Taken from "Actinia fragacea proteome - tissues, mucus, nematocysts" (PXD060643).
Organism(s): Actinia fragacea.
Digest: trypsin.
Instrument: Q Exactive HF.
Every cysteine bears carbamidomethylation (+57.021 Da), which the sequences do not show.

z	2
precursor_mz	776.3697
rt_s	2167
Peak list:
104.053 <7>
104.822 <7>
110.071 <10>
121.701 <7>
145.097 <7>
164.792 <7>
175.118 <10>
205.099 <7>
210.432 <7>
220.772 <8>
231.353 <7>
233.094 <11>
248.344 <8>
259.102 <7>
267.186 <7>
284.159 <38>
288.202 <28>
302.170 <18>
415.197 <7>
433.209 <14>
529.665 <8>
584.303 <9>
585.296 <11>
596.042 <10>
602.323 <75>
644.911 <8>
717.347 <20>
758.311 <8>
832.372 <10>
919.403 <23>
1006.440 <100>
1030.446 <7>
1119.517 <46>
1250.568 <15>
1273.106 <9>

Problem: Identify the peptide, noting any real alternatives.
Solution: LSTMLSSDDPTASAR, probability 99%

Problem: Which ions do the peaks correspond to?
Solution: imm. M (104.053); y1 (175.118); int TM-CO (205.099); int TM (233.094); b3-H2O (284.159); b3 (302.170); b4-H2O (415.197); b4 (433.209); y6-NH3 (585.296); y6 (602.323); y7 (717.347); y8 (832.372); y9 (919.403); y10 (1006.440); y11 (1119.517); y12 (1250.568)

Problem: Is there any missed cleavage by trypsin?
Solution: No missed sites.

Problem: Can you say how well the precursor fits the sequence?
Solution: The calculated m/z comes out at 776.3696, for an error of +0.1 ppm.

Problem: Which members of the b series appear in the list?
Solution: b3 and b4.